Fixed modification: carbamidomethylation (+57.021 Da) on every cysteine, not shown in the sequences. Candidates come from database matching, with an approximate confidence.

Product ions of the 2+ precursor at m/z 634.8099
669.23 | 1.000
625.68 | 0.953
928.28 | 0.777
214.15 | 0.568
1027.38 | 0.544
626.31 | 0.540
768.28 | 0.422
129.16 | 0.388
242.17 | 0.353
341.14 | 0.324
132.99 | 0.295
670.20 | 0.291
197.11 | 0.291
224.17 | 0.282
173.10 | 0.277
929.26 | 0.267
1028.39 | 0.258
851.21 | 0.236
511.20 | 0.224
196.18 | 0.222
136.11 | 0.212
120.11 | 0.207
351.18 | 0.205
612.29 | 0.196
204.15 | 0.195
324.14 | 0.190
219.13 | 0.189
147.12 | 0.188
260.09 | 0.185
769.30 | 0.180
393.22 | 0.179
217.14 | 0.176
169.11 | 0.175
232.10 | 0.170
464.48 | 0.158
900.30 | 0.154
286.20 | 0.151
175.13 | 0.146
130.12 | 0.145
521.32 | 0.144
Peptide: QLVCVGTCFGK (99%)
Elemental formula: C54H89N15O16S2 | Precursor error: -0.1 ppm | Explained intensity: 68% | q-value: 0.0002 | Protein: 60S ribosome subunit biogenesis protein NIP7 homolog (anon-WO0118547.410, Q9VC28) | Protein positions: 62-72 | Taxon: Drosophila melanogaster | Neutral mass: 1267.605 Da | Order not shown by the fragments: Q1-L2
Explained peaks: 120.11 immonium F, 129.16 y1-H2O, 147.12 y1, 204.15 y2, 214.15 a2, 224.17 b2-H2O, 242.17 b2, 324.14 b3-NH3, 341.14 b3, 351.18 y3, 511.20 y4, 612.29 y5, 625.68 p-H2O++, 669.23 y6, 670.20 y6 13C, 768.28 y7, 769.30 y7 13C, 900.30 b8-H2O, 928.28 y8, 929.26 y8 13C, 1027.38 y9, 1028.39 y9 13C

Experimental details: The study covers Drosophila melanogaster and Homo sapiens. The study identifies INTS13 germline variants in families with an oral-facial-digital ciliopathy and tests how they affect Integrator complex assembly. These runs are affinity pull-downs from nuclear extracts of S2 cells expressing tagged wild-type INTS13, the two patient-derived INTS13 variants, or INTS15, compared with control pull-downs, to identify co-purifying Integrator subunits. Digest: trypsin. The data come from Orbitrap Fusion. Expect fragment mass errors of up to 0.5 m/z.